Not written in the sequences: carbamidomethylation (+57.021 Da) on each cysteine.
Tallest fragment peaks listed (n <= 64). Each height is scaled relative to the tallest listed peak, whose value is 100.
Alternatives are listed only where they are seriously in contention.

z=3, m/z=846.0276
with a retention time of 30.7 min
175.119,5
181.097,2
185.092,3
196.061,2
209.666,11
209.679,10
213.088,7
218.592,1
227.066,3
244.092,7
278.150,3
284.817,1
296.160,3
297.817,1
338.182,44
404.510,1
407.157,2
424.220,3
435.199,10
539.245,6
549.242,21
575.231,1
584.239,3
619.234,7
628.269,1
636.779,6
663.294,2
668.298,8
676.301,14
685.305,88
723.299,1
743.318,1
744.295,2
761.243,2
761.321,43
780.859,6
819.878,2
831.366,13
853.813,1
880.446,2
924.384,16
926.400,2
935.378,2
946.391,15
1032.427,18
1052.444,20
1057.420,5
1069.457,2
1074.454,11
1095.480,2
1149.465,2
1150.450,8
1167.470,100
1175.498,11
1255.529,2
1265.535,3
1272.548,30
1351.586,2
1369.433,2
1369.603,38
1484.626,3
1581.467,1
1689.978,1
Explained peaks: [(175.119, "y1"), (185.092, "internal-PD-CO"), (213.088, "internal-PD"), (218.592, "y3-NH3(2+)"), (244.092, "internal-QD"), (278.150, "internal-PPT-H2O"), (296.160, "internal-PPT"), (338.182, "y2"), (407.157, "internal-DYQ"), (424.220, "internal-PPTQ"), (435.199, "b3"), (539.245, "internal-PPTQD"), (549.242, "b4"), (575.231, "b9-H2O(2+)"), (584.239, "b9(2+)"), (619.234, "internal-PDYQD"), (628.269, "y10-NH3(2+)"), (636.779, "y10(2+)"), (668.298, "y5"), (676.301, "y11-H2O(2+)"), (685.305, "y11(2+)"), (723.299, "b12-NH3(2+)"), (743.318, "b6-H2O"), (744.295, "b6-NH3"), (761.321, "b6"), (831.366, "y6"), (924.384, "b7"), (946.391, "y7"), (1052.444, "b8"), (1057.420, "y8-NH3"), (1074.454, "y8"), (1149.465, "b9-H2O"), (1150.450, "b9-NH3"), (1167.470, "b9"), (1175.498, "y9"), (1255.529, "y10-NH3"), (1272.548, "y10"), (1351.586, "y11-H2O"), (1369.603, "y11"), (1484.626, "y12")]
Rank 1: RYDNPDYQDPPTQDYSQDYR [high]
Elemental formula: C109H150N30O41; Monoisotopic mass: 2535.0575 Da; Backbone bonds with an ion: 14 of 19; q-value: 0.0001; Protein: Sll0497 protein (sll0497, Q55492); Residues: 54-73; Protein's organism: Synechocystis sp.; Order taken from the database: R1-D3, P5-D6, S16-D18

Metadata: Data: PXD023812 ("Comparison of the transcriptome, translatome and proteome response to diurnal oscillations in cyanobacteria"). Sampled organism(s): Synechocystis sp. PCC 6803 substr. GT-I. Conditions of this sample: strain: PCC 6803 substrain GT-I; material: cells; medium: BG-11; setting: turbidostat photobioreactor, artificial day-night light regime, 7% CO2. Proteins were digested with trypsin. Recorded with HCD fragmentation (instrument: Q Exactive HF).